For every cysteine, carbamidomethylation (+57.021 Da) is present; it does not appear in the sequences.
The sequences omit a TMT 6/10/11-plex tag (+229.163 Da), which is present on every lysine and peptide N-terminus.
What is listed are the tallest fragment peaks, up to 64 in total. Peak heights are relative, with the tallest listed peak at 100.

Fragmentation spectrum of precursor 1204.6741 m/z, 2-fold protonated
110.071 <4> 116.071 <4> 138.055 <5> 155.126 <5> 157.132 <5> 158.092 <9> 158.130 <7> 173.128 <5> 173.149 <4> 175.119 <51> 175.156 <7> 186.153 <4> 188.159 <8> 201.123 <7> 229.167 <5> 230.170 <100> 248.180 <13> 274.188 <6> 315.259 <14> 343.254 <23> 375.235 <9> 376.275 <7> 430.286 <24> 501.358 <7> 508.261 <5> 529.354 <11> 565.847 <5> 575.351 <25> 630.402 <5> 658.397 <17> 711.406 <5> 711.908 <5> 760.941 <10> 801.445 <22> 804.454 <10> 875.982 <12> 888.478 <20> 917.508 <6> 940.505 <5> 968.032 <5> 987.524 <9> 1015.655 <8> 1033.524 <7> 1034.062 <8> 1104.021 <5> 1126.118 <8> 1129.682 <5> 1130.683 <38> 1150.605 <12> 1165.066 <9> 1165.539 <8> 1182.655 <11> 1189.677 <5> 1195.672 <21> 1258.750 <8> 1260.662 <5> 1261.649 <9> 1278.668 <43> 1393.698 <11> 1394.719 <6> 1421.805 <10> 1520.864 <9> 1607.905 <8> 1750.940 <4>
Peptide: LSVEKDQYVSPETVTVR
How sure: very strong, 99%
Other possibilities: none close
Chemical formula: C101[13C]8H180N24[15N]2O34
Calculated monoisotopic mass: 2407.3364 Da
Bonds covered: 15 of 16
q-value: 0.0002
Protein: Sushi domain-containing protein (G3N0S9)
Location: 95-111
Precursor neutral mass: 2407.334 Da
Residues the ladder does not order: P11-E12
Fragment ions: 158.092 = y1-NH3; 173.128 = int. TV-CO; 175.119 = y1; 201.123 = int. TV; 230.170 = intact tag; 274.188 = y2; 315.259 = a1; 343.254 = b1; 375.235 = y3; 430.286 = b2; 501.358 = a3; 529.354 = b3; 575.351 = y5; 630.402 = a4; 658.397 = b4; 711.406 = b8^2+; 711.908 = b8^2+ M+1; 760.941 = b9^2+; 801.445 = y7; 804.454 = b10^2+; 875.982 = y13^2+; 888.478 = y8; 917.508 = b12^2+; 940.505 = y14^2+; 968.032 = b13^2+; 1015.655 = b5; 1130.683 = b6; 1150.605 = y10; 1195.672 = parent-H2O^2+; 1258.750 = b7; 1260.662 = y11-H2O; 1261.649 = y11-NH3; 1278.668 = y11; 1393.698 = y12; 1421.805 = b8; 1520.864 = b9; 1607.905 = b10; 1750.940 = y13

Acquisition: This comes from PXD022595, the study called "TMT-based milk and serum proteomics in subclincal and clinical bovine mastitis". Sample species: Bos taurus. Experimental condition: material: serum. Digestion of the proteins employed trypsin. Tandem mass spectra were obtained on Q Exactive.